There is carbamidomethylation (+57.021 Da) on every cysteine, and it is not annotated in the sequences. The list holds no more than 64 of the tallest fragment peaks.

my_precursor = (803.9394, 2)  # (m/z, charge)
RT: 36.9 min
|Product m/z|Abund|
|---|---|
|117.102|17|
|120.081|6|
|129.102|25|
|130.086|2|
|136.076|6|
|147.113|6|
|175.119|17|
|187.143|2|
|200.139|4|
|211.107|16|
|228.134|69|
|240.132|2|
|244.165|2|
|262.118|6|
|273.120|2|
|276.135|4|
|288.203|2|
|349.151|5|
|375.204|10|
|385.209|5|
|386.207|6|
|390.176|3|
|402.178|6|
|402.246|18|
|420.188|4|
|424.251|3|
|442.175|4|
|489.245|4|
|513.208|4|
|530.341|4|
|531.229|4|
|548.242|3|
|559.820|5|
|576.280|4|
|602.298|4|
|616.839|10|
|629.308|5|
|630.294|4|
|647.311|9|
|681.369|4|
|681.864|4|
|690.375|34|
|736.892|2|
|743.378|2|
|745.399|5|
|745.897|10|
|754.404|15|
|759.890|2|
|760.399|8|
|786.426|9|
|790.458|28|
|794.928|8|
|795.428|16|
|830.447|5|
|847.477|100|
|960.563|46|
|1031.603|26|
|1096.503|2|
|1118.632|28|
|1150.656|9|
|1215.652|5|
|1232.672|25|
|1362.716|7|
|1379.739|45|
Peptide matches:
1) VQFNSAIGPYKGGLR	0.99
PTMs: none; Molecular formula: C73H115N21O20; Mass error: +0.9 ppm; Intensity explained: 84%; Backbone bonds with an ion: 12 of 14; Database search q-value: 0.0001; Neutral mass: 1605.864 Da; Order taken from the database: P9-Y10
Annotated peaks: 120.081 = imm. F; 136.076 = imm. Y; 175.119 = y1; 200.139 = a2; 211.107 = b2-NH3; 228.134 = b2; 262.118 = int(FN); 273.120 = int(NSA); 276.135 = int(QF); 288.203 = y2; 349.151 = int(FNS); 375.204 = b3; 390.176 = int(QFN); 402.246 = y4; 420.188 = int(FNSA); 489.245 = b4; 530.341 = y5; 559.820 = y11(2+); 576.280 = b5; 616.839 = y12(2+); 629.308 = b6-H2O; 630.294 = b6-NH3; 647.311 = b6; 681.369 = y13-H2O(2+); 681.864 = y13-NH3(2+); 690.375 = y13(2+); 743.378 = b7-NH3; 745.399 = y14-H2O(2+); 745.897 = y14-NH3(2+); 754.404 = y14(2+); 760.399 = b7; 790.458 = y7; 794.928 = precursor-H2O(2+); 795.428 = precursor-NH3(2+); 830.447 = y8-NH3; 847.477 = y8; 960.563 = y9; 1031.603 = y10; 1118.632 = y11; 1215.652 = y12-NH3; 1232.672 = y12; 1362.716 = y13-NH3; 1379.739 = y13

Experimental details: Proteins were subjected to digestion with trypsin.